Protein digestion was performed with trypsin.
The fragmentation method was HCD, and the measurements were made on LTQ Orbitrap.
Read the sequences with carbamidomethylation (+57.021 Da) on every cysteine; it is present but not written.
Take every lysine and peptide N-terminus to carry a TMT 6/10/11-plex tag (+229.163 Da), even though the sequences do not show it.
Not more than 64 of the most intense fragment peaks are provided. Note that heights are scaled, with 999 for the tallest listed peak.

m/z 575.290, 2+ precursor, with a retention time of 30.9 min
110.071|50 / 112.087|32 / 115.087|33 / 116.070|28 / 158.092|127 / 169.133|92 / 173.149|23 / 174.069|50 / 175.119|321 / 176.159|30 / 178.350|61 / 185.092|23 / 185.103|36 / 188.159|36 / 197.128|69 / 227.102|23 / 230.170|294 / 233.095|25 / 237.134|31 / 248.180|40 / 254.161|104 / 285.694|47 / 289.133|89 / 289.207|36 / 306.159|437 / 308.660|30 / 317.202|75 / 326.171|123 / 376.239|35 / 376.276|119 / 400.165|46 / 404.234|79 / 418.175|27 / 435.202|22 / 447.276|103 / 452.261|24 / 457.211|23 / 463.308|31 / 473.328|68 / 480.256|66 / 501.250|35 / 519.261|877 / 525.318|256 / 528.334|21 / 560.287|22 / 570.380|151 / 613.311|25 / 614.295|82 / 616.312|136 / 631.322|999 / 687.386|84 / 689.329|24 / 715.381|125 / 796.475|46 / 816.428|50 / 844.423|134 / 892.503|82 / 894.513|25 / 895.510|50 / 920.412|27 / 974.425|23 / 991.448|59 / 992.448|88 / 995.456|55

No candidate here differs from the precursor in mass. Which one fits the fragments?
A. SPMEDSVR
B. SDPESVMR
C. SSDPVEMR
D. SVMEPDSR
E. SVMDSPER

C
Ion matches (b and y): 2 for A, 4 for B, 10 for C, 2 for D and 2 for E.

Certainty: high, 99%
Ions assigned:
631.322 → y5
519.261 → b3
306.159 → y2
175.119 → y1
230.170 → whole tag
616.312 → b4
844.423 → b6
158.092 → y1-NH3
715.381 → b5
326.171 → int(PVE)
169.133 → int(PV-CO)
289.133 → y2-NH3
687.386 → a5
614.295 → y5-NH3
404.234 → b2
317.202 → b1
197.128 → int(PV)
816.428 → a6
289.207 → a1
501.250 → b3-H2O
376.239 → a2
112.087 → imm(R-NH3)
418.175 → y3-NH3
613.311 → y5-H2O
457.211 → int(PVEM)
435.202 → y3